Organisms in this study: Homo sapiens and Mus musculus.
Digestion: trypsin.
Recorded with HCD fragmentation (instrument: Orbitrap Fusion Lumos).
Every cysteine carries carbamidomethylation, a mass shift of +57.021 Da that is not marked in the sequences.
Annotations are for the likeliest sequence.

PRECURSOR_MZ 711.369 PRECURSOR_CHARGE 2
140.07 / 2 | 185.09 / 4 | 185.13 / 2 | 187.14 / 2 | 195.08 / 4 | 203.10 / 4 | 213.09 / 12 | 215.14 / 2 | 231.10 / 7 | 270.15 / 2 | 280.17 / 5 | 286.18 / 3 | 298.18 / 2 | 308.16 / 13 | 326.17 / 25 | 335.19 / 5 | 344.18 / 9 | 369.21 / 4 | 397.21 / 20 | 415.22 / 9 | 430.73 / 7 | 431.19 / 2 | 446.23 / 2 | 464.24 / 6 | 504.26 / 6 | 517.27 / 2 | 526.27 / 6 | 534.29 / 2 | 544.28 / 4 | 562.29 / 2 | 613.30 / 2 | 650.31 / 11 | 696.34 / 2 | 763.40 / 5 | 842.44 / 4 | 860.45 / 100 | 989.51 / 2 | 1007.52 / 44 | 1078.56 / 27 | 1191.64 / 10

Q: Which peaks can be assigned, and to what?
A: 185.13 (int LA); 187.14 (int TL-CO); 203.10 (a2); 213.09 (b2-H2O); 215.14 (int TL); 231.10 (b2); 286.18 (int TLA); 326.17 (b3-H2O); 335.19 (y3); 344.18 (b3); 397.21 (b4-H2O); 415.22 (b4); 430.73 (y7^2); 446.23 (y4-H2O); 464.24 (y4); 504.26 (y8^2); 526.27 (int PLWE); 534.29 (a5); 544.28 (b5-H2O); 562.29 (b5); 613.30 (int PLWES); 650.31 (y5); 763.40 (y6); 842.44 (y7-H2O); 860.45 (y7); 989.51 (y8-H2O); 1007.52 (y8); 1078.56 (y9); 1191.64 (y10)

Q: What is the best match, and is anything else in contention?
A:
1. ETLAFPLWESTK (prob. 0.99)

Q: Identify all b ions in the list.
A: b2, b3, b4 and b5.